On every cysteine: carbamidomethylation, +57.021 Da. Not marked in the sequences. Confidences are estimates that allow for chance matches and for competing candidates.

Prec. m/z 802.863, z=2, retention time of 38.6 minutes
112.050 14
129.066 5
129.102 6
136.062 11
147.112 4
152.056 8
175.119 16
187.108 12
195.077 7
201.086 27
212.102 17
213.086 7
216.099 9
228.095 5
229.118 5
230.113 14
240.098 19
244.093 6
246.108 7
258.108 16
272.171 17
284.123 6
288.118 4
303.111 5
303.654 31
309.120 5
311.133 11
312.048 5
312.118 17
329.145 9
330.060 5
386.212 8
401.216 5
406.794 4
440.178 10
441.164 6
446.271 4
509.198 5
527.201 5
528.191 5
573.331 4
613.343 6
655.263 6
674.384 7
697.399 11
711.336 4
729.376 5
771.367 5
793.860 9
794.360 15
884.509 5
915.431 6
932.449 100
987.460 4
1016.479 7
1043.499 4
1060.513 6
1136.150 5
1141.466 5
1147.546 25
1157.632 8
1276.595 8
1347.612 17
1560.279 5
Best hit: no reliable match

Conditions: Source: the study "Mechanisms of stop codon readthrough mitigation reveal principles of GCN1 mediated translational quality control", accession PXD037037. Species in the dataset: Caenorhabditis elegans and Homo sapiens. The peptides result from digestion with trypsin. The spectra come from Q Exactive HF, and fragmentation was by HCD.